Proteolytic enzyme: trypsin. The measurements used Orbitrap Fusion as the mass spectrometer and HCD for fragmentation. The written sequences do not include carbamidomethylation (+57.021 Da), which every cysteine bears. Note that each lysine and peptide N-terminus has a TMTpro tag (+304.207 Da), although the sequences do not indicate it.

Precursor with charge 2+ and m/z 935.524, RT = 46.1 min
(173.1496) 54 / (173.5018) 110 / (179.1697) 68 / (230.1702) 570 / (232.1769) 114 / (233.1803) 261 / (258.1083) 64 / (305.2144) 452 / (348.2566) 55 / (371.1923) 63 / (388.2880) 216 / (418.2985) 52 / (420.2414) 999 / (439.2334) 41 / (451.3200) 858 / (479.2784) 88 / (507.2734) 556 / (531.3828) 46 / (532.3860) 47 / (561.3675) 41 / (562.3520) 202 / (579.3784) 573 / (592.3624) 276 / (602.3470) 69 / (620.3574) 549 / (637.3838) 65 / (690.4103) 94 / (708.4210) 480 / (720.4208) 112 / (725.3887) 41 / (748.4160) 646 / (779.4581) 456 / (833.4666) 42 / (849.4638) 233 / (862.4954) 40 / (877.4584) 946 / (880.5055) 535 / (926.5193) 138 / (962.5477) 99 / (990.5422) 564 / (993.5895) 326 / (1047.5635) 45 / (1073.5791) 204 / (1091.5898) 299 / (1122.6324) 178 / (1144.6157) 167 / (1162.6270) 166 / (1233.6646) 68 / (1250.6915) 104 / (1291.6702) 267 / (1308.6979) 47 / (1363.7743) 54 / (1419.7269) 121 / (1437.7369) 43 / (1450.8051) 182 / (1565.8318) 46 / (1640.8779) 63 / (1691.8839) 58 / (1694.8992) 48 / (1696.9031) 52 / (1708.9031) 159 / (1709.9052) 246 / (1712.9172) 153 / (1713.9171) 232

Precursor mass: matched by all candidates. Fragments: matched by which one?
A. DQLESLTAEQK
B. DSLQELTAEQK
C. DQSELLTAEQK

DSLQELTAEQK, choice B. Count of matched b and y ions: 14 for A, 20 for B and 14 for C.

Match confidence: confident
Ion assignments: 258.11 int QE; 305.21 intact tag; 371.19 int LQE; 420.24 b1+; 451.32 y1+; 479.28 a2+; 507.27 b2+; 561.37 y2-H2O+; 562.35 y2-NH3+; 579.38 y2+; 592.36 a3+; 602.35 b3-H2O+; 620.36 b3+; 690.41 y3-H2O+; 708.42 y3+; 720.42 a4+; 748.42 b4+; 779.46 y4+; 849.46 a5+; 862.50 y5-H2O+; 877.46 b5+; 880.51 y5+; 926.52 prec-H2O++; 962.55 a6+; 990.54 b6+; 993.59 y6+; 1073.58 b7-H2O+; 1091.59 b7+; 1122.63 y7+; 1144.62 b8-H2O+; 1162.63 b8+; 1233.66 y8-NH3+; 1250.69 y8+; 1291.67 b9+; 1363.77 y9+; 1419.73 b10+; 1450.81 y10+